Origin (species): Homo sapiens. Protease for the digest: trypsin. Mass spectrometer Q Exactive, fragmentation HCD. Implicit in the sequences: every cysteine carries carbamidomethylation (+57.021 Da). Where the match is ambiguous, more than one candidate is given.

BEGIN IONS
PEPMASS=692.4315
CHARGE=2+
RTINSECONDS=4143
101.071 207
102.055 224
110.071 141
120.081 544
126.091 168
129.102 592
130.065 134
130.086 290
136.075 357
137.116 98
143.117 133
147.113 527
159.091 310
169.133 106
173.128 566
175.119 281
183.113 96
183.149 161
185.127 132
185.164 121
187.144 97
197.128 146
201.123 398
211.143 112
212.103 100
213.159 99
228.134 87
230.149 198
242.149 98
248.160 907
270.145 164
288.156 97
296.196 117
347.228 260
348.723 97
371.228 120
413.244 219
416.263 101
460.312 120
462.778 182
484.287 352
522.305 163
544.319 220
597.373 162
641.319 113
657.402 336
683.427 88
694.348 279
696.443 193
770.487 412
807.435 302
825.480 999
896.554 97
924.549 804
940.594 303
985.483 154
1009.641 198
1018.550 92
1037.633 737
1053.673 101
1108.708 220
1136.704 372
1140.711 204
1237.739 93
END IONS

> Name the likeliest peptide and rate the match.
RVLDLVEVLVTK (almost certain)

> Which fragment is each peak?
825.48 [b7+], 248.16 [y2+], 924.55 [b8+], 1037.63 [b9+], 129.10 [y1-H2O+], 173.13 [internal VT-CO], 147.11 [y1+], 201.12 [internal VT], 1136.70 [b10+], 484.29 [b4+], 130.09 [y1-NH3+], 347.23 [y3+], 102.06 [imm. E], 1108.71 [a10+], 413.24 [b7++], 230.15 [y2-H2O+], 1009.64 [a9+], 696.44 [b6+], 462.78 [b8++], 597.37 [b5+], 185.16 [internal VL-CO], 460.31 [y4+], 213.16 [internal VL], 348.72 [b6++], 896.55 [a8+], 183.11 [internal VT-H2O], 1237.74 [b11+], 683.43 [p-H2O++]

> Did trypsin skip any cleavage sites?
No cut occurred after R1, so the count is 1.

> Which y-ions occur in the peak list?
y1, y2, y3 and y4.

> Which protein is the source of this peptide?
Myb-binding protein 1A (MYBBP1A, Q9BQG0), residues 827 to 838.

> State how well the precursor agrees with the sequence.
Theoretical m/z = 692.4321, thus error = -0.9 ppm.